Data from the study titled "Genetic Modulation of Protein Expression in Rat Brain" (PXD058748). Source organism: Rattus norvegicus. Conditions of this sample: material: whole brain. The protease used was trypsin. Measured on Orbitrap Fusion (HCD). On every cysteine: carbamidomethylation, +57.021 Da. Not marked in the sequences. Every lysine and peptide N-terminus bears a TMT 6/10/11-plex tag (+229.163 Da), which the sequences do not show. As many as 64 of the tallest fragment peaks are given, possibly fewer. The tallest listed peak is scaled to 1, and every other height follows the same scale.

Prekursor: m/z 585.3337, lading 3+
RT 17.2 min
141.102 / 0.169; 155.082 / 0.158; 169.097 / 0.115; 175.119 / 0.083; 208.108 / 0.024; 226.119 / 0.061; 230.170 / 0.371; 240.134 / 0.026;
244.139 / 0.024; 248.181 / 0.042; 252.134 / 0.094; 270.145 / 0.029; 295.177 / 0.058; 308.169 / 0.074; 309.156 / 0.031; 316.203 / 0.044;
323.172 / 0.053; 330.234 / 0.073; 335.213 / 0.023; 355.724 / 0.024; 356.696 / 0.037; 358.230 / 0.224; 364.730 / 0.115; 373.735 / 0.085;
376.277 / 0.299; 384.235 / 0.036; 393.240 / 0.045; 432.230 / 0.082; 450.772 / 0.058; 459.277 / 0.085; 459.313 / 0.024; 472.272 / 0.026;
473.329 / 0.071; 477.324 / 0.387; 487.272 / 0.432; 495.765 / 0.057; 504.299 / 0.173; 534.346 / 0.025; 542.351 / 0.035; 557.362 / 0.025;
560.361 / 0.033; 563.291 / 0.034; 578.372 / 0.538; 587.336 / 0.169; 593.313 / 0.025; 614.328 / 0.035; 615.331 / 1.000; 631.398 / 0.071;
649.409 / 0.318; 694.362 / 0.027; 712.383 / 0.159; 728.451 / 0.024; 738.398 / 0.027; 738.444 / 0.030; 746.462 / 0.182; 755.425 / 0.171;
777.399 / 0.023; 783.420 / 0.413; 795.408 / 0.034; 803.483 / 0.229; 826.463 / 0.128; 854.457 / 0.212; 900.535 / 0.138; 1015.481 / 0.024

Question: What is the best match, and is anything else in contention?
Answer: QEQPAAPGPATTK
Posterior probability: 0.99
Also possible: none

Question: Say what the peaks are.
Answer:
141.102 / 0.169 [int. PA-CO]; 155.082 / 0.158 [int. PG]; 169.097 / 0.115 [int. PA]; 175.119 / 0.083 [?]; 208.108 / 0.024 [?]; 226.119 / 0.061 [int. QP]; 230.170 / 0.371 [cleaved tag]; 240.134 / 0.026 [int. PAA];
244.139 / 0.024 [?]; 248.181 / 0.042 [?]; 252.134 / 0.094 [int. PGP]; 270.145 / 0.029 [int. PAT]; 295.177 / 0.058 [?]; 308.169 / 0.074 [?]; 309.156 / 0.031 [?]; 316.203 / 0.044 [y4-H2O++];
323.172 / 0.053 [int. APGP]; 330.234 / 0.073 [a1]; 335.213 / 0.023 [?]; 355.724 / 0.024 [?]; 356.696 / 0.037 [?]; 358.230 / 0.224 [b1]; 364.730 / 0.115 [y5-H2O++]; 373.735 / 0.085 [y5++];
376.277 / 0.299 [y1]; 384.235 / 0.036 [?]; 393.240 / 0.045 [y6-H2O++]; 432.230 / 0.082 [?]; 450.772 / 0.058 [y7++]; 459.277 / 0.085 [a2]; 459.313 / 0.024 [y2-H2O]; 472.272 / 0.026 [?];
473.329 / 0.071 [?]; 477.324 / 0.387 [y2]; 487.272 / 0.432 [b2]; 495.765 / 0.057 [?]; 504.299 / 0.173 [?]; 534.346 / 0.025 [?]; 542.351 / 0.035 [?]; 557.362 / 0.025 [?];
560.361 / 0.033 [y3-H2O]; 563.291 / 0.034 [?]; 578.372 / 0.538 [y3]; 587.336 / 0.169 [a3]; 593.313 / 0.025 [?]; 614.328 / 0.035 [?]; 615.331 / 1.000 [b3]; 631.398 / 0.071 [y4-H2O];
649.409 / 0.318 [y4]; 694.362 / 0.027 [?]; 712.383 / 0.159 [b4]; 728.451 / 0.024 [y5-H2O]; 738.398 / 0.027 [?]; 738.444 / 0.030 [?]; 746.462 / 0.182 [y5]; 755.425 / 0.171 [a5];
777.399 / 0.023 [?]; 783.420 / 0.413 [b5]; 795.408 / 0.034 [?]; 803.483 / 0.229 [y6]; 826.463 / 0.128 [a6]; 854.457 / 0.212 [b6]; 900.535 / 0.138 [y7]; 1015.481 / 0.024 [?]